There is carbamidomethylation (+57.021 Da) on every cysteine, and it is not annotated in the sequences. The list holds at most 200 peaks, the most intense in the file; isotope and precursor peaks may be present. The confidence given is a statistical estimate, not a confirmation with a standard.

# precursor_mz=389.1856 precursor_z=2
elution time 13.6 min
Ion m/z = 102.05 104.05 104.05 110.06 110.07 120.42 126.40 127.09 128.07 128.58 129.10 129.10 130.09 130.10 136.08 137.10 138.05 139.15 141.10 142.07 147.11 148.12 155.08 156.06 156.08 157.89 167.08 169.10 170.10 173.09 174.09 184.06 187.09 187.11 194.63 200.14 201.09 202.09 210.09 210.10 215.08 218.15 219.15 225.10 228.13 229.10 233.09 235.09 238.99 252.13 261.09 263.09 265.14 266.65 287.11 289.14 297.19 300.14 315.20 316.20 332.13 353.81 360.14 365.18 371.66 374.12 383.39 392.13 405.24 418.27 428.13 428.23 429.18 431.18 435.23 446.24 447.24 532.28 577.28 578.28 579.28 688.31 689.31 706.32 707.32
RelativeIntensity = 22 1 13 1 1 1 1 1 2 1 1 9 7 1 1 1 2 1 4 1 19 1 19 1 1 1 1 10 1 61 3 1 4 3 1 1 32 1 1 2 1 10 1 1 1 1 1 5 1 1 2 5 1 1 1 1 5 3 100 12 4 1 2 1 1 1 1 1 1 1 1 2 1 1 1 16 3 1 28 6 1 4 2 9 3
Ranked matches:
1. AEMMPAK: 0.99
Modifications: none
Elemental formula: C32H56N8O10S2
Precursor error: +0.7 ppm
Bond coverage: 6 of 6
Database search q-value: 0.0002
Protein: Microtubule-associated protein futsch-like (LOC116298974, A0A6P8ICI1)
Position in protein: 191-197
Peak labels: 102.05 (imm E); 104.05 (imm M); 129.10 (y1-H2O); 130.09 (y1-NH3); 130.10 (y1-H2O iso1); 141.10 (PA-CO internal); 147.11 (y1); 148.12 (y1 iso1); 169.10 (PA internal); 170.10 (PA internal iso1); 173.09 (a2); 174.09 (a2 iso1); 200.14 (y2-H2O); 201.09 (b2); 202.09 (b2 iso1); 218.15 (y2); 219.15 (y2 iso1); 229.10 (MP internal); 233.09 (EM-CO internal); 235.09 (MM-CO internal); 261.09 (EM internal); 263.09 (MM internal); 289.14 (y5++); 297.19 (y3-H2O); 300.14 (MPA internal); 315.20 (y3); 316.20 (y3 iso1); 332.13 (b3); 360.14 (MMP internal); 374.12 (EMM-H2O internal); 392.13 (EMM internal); 428.23 (y4-H2O); 431.18 (MMPA internal); 446.24 (y4); 447.24 (y4 iso1); 577.28 (y5); 578.28 (y5 iso1); 688.31 (y6-H2O); 689.31 (y6-H2O iso1); 706.32 (y6); 707.32 (y6 iso1)

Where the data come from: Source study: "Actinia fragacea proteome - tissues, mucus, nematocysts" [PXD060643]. The material is from Actinia fragacea. Sample conditions: extract: SDT buffer protein extract, trypsin digest. Protease used: trypsin. Run on Q Exactive HF.